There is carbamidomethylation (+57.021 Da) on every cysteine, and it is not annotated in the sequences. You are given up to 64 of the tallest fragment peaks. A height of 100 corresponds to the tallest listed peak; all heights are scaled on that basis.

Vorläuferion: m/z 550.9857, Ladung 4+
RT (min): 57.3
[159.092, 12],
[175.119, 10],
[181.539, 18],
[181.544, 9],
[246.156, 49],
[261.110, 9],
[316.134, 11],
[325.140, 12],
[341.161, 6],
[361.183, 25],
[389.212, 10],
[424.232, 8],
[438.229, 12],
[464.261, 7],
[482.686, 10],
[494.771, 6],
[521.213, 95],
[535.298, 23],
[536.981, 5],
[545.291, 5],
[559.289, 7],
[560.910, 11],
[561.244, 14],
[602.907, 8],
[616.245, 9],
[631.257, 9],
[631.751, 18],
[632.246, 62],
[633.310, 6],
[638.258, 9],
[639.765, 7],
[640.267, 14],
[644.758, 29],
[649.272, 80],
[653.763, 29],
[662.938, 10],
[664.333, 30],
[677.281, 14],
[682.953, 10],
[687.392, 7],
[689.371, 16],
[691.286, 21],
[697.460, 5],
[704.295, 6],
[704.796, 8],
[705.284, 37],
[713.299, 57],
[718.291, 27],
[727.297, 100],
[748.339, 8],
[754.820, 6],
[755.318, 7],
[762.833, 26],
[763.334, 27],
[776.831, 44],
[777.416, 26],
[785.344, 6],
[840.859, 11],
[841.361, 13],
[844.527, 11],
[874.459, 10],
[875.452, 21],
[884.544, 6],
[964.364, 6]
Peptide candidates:
1. GPQLFHMDPSGTFVQCDAR with a calcium ion in place of two protons (+37.947 Da); the site is not settled [0.90]
Precursor neutral mass: 2199.914 Da
Identified fragments: y1 (175.119), y2 (246.156), y4 2+ (261.110), y5-H2O 2+ (316.134), y5 2+ (325.140), y3 (361.183), b8 2+ (482.686), y4 (521.213), y5-H2O (631.257), y5-NH3 (632.246), y16 3+ (640.267), b12-H2O 2+ (644.758), y5 (649.272), b12 2+ (653.763), y17 3+ (682.953), b13-H2O 2+ (718.291), b13 2+ (727.297), y6 (748.339), b14 2+ (776.831), b15 2+ (840.859), b15 2+ iso1 (841.361), b8 (964.364)

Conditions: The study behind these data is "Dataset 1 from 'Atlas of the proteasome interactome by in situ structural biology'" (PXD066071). The sample was prepared from Homo sapiens. Sample details: treatment: in situ SDA crosslinking with UV; fraction: SEC fraction 9. Digested with trypsin. Instrument | Orbitrap Eclipse.